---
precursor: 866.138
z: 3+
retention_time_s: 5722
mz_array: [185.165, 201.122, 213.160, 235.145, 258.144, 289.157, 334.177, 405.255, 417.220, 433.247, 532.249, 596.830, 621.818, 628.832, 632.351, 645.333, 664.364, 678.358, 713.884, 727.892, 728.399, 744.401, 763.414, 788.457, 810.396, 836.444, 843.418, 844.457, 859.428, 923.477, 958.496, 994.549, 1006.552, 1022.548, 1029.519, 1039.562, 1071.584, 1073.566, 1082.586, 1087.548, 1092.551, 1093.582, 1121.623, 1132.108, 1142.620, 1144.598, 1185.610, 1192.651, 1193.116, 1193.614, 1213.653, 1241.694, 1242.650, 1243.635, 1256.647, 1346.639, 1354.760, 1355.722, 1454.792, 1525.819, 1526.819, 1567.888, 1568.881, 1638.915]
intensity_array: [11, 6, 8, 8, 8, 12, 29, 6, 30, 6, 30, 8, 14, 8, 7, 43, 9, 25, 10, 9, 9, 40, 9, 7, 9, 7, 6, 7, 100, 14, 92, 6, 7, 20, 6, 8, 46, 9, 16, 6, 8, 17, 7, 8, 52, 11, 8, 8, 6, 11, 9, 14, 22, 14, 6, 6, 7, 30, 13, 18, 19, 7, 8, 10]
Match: VAYVSFGPHAGK[Formyl]LVAIVDVIDQNR - very likely
Modifications: formylation on K12
Molecular formula: C118H186N32O34
Calculated monoisotopic mass: 2595.3809 Da
Matched intensity: 75%
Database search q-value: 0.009
Species: Homo sapiens
Measured neutral mass: 2595.392 Da
Order taken from the database: V1-A2, S5-H9, G11-K12, N23-R24
Assignments:
* 289.157 = y(2)+
* 417.220 = y(3)+
* 532.249 = y(4)+
* 645.333 = y(5)+
* 744.401 = y(6)+
* 859.428 = y(7)+
* 1071.584 = y(9)+
* 1142.620 = y(10)+
* 1241.694 = y(11)+
* 1354.760 = y(12)+
* 1567.888 = y(14)+
* 1082.586 = y(20)++
* 1132.108 = y(21)++
* 1213.653 = y(22)++
* 334.177 = b(3)+
* 433.247 = b(4)+
* 958.496 = b(9)+
* 1029.519 = b(10)+
* 1242.650 = b(12)+
* 621.818 = b(12)++
* 1355.722 = b(13)+
* 678.358 = b(13)++
* 1454.792 = b(14)+
* 727.892 = b(14)++
* 1525.819 = b(15)+
* 763.414 = b(15)++
* 1638.915 = b(16)+
* 1073.566 = y(20)-H2O++
* 185.165 = LV-CO internal
* 213.160 = LV internal
* 632.351 = PHAGK[Formyl]L internal
* 728.399 = b(14)++ isotope
* 1526.819 = b(15)+ isotope
* 1568.881 = y(14)+ isotope

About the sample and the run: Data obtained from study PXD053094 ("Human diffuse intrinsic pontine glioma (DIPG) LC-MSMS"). The biological source of the sample is Homo sapiens. The sample: material: anti-Flag immunoprecipitate from whole-cell lysate; extract: Flag affinity pull-down, SDS-PAGE gel bands. The protease used was trypsin. Acquisition: HCD on Q Exactive HF.